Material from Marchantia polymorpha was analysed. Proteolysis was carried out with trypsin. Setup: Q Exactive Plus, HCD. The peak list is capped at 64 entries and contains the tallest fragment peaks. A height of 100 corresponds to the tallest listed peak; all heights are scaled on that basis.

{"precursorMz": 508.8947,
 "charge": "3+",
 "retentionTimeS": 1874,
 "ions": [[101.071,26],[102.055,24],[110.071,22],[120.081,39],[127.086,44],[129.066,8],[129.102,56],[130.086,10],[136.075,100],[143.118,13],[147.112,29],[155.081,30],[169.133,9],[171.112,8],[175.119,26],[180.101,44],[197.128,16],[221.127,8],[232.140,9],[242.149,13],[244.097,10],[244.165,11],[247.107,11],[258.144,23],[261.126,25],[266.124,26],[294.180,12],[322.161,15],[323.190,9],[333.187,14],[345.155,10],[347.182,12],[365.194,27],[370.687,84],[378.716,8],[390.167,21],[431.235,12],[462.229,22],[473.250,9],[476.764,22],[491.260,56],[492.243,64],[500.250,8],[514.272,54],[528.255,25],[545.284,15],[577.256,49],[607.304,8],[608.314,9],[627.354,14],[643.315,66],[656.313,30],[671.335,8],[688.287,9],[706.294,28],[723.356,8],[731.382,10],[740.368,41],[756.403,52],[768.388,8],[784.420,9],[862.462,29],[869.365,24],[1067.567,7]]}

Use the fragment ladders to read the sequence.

Precursor (3+) at m/z 508.8947: neutral mass 1523.662 Da.

Beginning at water plus a proton (19.018), read the y ions from the C-terminus:
y1 175.119: +156.101 = R
y2 232.140: +57.021 = G
y3 333.187: +101.047 = T
y4 462.229: +129.042 = E
y5 577.256: +115.027 = D
y6 706.294: +129.038 = E
y7 869.365: +163.071 = Y
Between the last y ion and the whole peptide (MH+): 655.30 = an unresolved gap

Starting from a proton (1.007), the b series reads from the N-terminus:
b2 266.124: +265.117 = perhaps H + Q (order unknown)
b3 365.194: +99.070 = V
b4 528.255: +163.061 = Y
b5 656.313: +128.058 = Q

Partial sequence: <gap 265.117>VYQYEDETGR.

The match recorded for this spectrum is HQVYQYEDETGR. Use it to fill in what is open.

- HQ: calculated 265.117, observed 265.117
The peptide's calculated mass is 1523.664 Da.

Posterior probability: 0.99
Peak annotations:
136.08 imm(Y)
577.26 y5
656.31 b5
706.29 y6
365.19 b3
266.12 b2
175.12 y1
101.07 imm(Q)
528.26 b4
869.37 y7
102.06 imm(E)
110.07 imm(H)
462.23 y4
333.19 y3
347.18 b3-18
688.29 y6-18
232.14 y2